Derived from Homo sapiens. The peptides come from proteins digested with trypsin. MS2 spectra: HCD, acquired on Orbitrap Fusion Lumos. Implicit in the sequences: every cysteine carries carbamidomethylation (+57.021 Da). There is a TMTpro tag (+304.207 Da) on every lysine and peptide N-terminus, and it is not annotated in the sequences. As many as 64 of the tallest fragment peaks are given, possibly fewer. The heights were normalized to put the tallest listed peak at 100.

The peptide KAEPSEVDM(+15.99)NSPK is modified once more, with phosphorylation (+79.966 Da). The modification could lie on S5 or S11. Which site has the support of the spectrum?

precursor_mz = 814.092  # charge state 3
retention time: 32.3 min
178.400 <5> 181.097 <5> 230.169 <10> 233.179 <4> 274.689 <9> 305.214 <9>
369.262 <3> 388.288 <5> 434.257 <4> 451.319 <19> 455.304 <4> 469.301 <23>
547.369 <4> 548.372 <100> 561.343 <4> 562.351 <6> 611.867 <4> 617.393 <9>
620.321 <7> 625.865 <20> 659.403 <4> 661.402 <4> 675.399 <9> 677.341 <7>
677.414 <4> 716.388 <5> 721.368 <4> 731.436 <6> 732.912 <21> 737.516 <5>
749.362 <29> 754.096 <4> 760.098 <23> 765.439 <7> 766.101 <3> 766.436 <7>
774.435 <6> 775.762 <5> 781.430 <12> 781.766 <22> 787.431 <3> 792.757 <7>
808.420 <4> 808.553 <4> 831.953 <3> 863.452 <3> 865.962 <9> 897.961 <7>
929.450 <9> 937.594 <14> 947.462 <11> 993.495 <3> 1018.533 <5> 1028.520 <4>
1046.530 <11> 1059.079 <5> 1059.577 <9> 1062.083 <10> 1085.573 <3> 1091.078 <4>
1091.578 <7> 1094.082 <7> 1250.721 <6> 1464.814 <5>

The observation of b6^2 at 625.865, b7^2 at 675.399 and b8^2 at 732.912 is consistent with S11 and inconsistent with S5. S11 is the modified position, so the peptide reads KAEPSEVDM(+15.99)NS(+79.97)PK.

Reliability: 99%
Peak identities: 451.319 = y1; 548.372 = y2; 274.689 = y2^2; 737.516 = b1; 369.262 = b1^2; 808.553 = b2; 937.594 = b3; 469.301 = b3^2; 561.343 = b5^2; 1250.721 = b6; 625.865 = b6^2; 675.399 = b7^2; 1464.814 = b8; 732.912 = b8^2; 863.452 = b10^2; 617.393 = y3-H3PO4; 731.436 = y4-H3PO4; 993.495 = y6-H3PO4; 897.961 = b11-H3PO4^2; 781.430 = prec-H3PO4^3; 792.757 = prec-CH4SO^3; 808.420 = prec-NH3^3; 305.214 = cleaved tag; 781.766 = prec-H3PO4^3 13C